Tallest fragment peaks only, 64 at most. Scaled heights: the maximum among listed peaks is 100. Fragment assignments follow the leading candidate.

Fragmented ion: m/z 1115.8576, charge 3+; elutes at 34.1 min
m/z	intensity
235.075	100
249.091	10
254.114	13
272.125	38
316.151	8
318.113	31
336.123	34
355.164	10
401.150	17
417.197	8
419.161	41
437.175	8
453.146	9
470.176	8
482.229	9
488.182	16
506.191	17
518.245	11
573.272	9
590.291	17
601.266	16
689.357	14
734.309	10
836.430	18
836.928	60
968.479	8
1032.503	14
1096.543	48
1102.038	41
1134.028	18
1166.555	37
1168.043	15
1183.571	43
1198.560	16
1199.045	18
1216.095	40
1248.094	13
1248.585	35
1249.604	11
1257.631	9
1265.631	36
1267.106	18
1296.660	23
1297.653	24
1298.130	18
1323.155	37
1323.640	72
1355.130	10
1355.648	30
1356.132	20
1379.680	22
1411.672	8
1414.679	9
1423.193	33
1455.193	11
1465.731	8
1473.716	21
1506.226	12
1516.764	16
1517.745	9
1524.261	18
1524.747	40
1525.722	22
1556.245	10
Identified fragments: 235.08 (b2); 836.93 (y14^2); 1096.54 (y9); 1183.57 (y10); 1102.04 (y19-CH4SO^2); 419.16 (b4-H2O); 1216.10 (y21-CH4SO^2); 272.13 (b3-CH4SO); 1166.56 (y10-NH3); 1248.59 (y21^2 13C); 336.12 (b3); 1423.19 (y25-CH4SO^2); 318.11 (b3-H2O); 1297.65 (y11 13C); 1296.66 (y11); 1379.68 (y24-CH4SO^2); 836.43 (y7); 1134.03 (y19^2); 590.29 (y5); 506.19 (b5-H2O); 1516.76 (y13); 1198.56 (y20^2); 689.36 (y6); 1248.09 (y21^2); 1455.19 (y25^2); 734.31 (b7-H2O); 1355.13 (y23^2); 249.09 (int. M[+15.9949]T); 1556.25 (y27^2); 573.27 (y5-NH3); 437.18 (b4); 1411.67 (y24^2); 417.20 (int. TSLD); 316.15 (int. SLD)
Plausible peptides: {"SM[+15.9949]TTSLDVVEGM[+15.9949]QFDRGYISPYFVTNAER": 0.99}
Modified residues: oxidation on M2 and oxidation on M12
Chemical formula: C145H221N37O50S2
Explained intensity: 61%
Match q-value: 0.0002
Protein match: Chaperonin GroEL (groEL, A0A0K2G9S5)
Organism: Nitrospira moscoviensis
Order not shown by the fragments: S1-M2, D7-V8, G11-D15, G17-Y18, P21-Y22, T25-R29

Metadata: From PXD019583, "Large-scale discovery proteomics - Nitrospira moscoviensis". Origin (species): Nitrospira moscoviensis. Recorded for this sample: strain: M-1; genome: NZ_CP011801.1; material: cells; medium: NOB mineral salts medium with nitrite; setting: membrane bioreactor, steady state; extract: membrane protein fraction (DDM solubilised). Proteins were digested with trypsin. Instrument of acquisition: Q Exactive.